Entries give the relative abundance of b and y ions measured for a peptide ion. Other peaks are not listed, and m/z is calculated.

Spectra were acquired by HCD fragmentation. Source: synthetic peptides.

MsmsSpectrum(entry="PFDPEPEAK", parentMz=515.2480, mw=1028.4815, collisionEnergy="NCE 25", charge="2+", msms={147.113: (4, "y1"), 218.150: (17, "y2"), 245.128: (34, "b2"), 335.674: (2, "y6++"), 360.155: (66, "b3"), 393.187: (1, "y7++"), 444.245: (27, "y4"), 573.288: (3, "y5"), 586.251: (12, "b5"), 670.341: (100, "y6"), 785.368: (80, "y7"), 812.346: (12, "b7"), 883.383: (4, "b8"), 932.436: (41, "y8")})

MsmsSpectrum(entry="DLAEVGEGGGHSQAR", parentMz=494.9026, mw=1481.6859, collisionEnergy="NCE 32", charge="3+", msms={175.119: (12, "y1"), 229.118: (67, "b2"), 246.156: (8, "y2"), 299.656: (8, "y5++"), 300.155: (30, "b3"), 328.167: (3, "y6++"), 356.678: (7, "y7++"), 374.215: (7, "y3"), 385.189: (46, "y8++"), 429.198: (10, "b4"), 449.710: (17, "y9++"), 461.247: (26, "y4"), 478.221: (100, "y10++"), 527.755: (71, "y11++"), 528.266: (31, "b5"), 592.276: (19, "y12++"), 598.306: (11, "y5"), 619.276: (4, "b13++"), 627.795: (30, "y13++"), 655.327: (12, "y6"), 712.349: (19, "y7"), 769.370: (54, "y8"), 898.413: (11, "y9"), 955.434: (56, "y10"), 1054.502: (12, "y11")})

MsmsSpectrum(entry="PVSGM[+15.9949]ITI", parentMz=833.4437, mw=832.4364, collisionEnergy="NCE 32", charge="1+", msms={197.128: (21, "b2"), 233.150: (4, "y2"), 284.160: (23, "b3"), 341.182: (26, "b4"), 346.234: (5, "y3"), 488.217: (100, "b5"), 493.269: (4, "y4"), 601.301: (51, "b6"), 637.323: (4, "y6"), 702.349: (18, "b7")})

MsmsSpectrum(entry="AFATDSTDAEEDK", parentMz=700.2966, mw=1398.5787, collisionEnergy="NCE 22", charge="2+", msms={147.113: (4, "y1"), 219.113: (100, "b2"), 262.140: (10, "y2"), 290.150: (54, "b3"), 391.198: (30, "b4"), 506.225: (16, "b5"), 520.225: (9, "y4"), 555.725: (8, "y10++"), 591.244: (52, "y11++"), 593.257: (7, "b6"), 664.778: (16, "y12++"), 694.304: (3, "b7"), 706.289: (16, "y6"), 807.337: (21, "y7"), 809.331: (3, "b8"), 880.368: (3, "b9"), 894.369: (42, "y8"), 1009.411: (66, "b10"), 1110.443: (80, "y10"), 1138.453: (4, "b11"), 1181.480: (89, "y11"), 1253.480: (2, "b12")})

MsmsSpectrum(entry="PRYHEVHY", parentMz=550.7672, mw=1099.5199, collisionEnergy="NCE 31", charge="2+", msms={182.081: (29, "y1"), 254.161: (9, "b2"), 319.140: (75, "y2"), 342.167: (13, "b5++"), 391.701: (14, "b6++"), 417.224: (2, "b3"), 418.208: (15, "y3"), 460.230: (81, "b7++"), 502.241: (2, "y7++"), 547.251: (4, "y4"), 554.283: (11, "b4"), 683.326: (61, "b5"), 782.394: (100, "b6"), 847.373: (4, "y6"), 919.453: (5, "b7")})

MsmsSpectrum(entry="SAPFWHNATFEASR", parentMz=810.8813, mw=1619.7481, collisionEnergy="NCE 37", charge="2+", msms={159.076: (6, "b2"), 175.119: (19, "y1"), 256.129: (19, "b3"), 262.151: (10, "y2"), 333.188: (26, "y3"), 403.198: (9, "b4"), 462.231: (7, "y4"), 516.747: (29, "y9++"), 589.277: (5, "b5"), 609.299: (12, "y5"), 609.786: (7, "y10++"), 683.320: (4, "y11++"), 710.347: (22, "y6"), 726.336: (3, "b6"), 731.847: (10, "y12++"), 781.384: (41, "y7"), 840.379: (3, "b7"), 895.427: (100, "y8"), 1032.486: (90, "y9"), 1218.565: (28, "y10"), 1365.633: (16, "y11"), 1462.686: (4, "y12")})

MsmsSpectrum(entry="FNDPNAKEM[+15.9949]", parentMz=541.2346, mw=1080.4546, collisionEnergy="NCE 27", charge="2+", msms={166.053: (14, "y1"), 262.119: (39, "b2"), 295.096: (4, "y2"), 353.165: (17, "y6++"), 377.146: (45, "b3"), 410.679: (8, "y7++"), 423.191: (13, "y3"), 467.700: (3, "y8++"), 494.228: (9, "y4"), 588.241: (1, "b5"), 608.271: (10, "y5"), 659.278: (5, "b6"), 705.324: (100, "y6"), 787.373: (2, "b7"), 820.351: (49, "y7"), 916.416: (7, "b8"), 934.393: (12, "y8")})

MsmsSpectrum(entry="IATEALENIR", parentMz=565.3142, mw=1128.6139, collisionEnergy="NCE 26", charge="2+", msms={175.119: (8, "y1"), 185.128: (52, "b2"), 286.176: (16, "b3"), 288.203: (5, "y2"), 402.246: (16, "y3"), 415.219: (13, "b4"), 422.730: (3, "y7++"), 473.254: (49, "y8++"), 486.256: (13, "b5"), 508.772: (4, "y9++"), 531.289: (43, "y4"), 599.340: (4, "b6"), 644.373: (56, "y5"), 715.410: (90, "y6"), 728.383: (1, "b7"), 842.425: (1, "b8"), 844.452: (43, "y7"), 945.500: (100, "y8"), 955.509: (1, "b9"), 1016.537: (39, "y9")})

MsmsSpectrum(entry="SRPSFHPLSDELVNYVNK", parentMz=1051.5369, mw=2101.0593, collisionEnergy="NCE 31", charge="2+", msms={147.113: (8, "y1"), 244.140: (16, "b2"), 261.156: (61, "y2"), 360.224: (21, "y3"), 523.287: (15, "y4"), 562.778: (17, "b10++"), 575.294: (8, "b5"), 627.299: (61, "b11++"), 637.330: (22, "y5"), 683.841: (63, "b12++"), 712.353: (76, "b6"), 733.375: (42, "b13++"), 736.399: (11, "y6"), 790.397: (100, "b14++"), 871.928: (53, "b15++"), 921.463: (23, "b16++"), 922.489: (11, "b8"), 978.525: (16, "y8"), 1124.548: (22, "b10"), 1253.591: (22, "b11"), 1366.675: (14, "b12"), 1390.721: (12, "y12"), 1465.743: (28, "b13"), 1527.780: (10, "y13"), 1579.786: (18, "b14")})

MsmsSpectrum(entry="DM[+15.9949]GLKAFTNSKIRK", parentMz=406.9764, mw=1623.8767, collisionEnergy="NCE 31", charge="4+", msms={147.113: (23, "y1"), 263.070: (19, "b2"), 303.214: (17, "y2"), 316.216: (6, "y5++"), 320.091: (21, "b3"), 373.238: (25, "y6++"), 398.244: (23, "y10+++"), 416.298: (69, "y3"), 423.761: (100, "y7++"), 435.938: (15, "y11+++"), 454.945: (38, "y12+++"), 497.296: (79, "y8++"), 532.814: (100, "y9++"), 544.393: (21, "y4"), 596.862: (42, "y10++"), 631.425: (25, "y5"), 745.468: (23, "y6"), 846.516: (15, "y7")})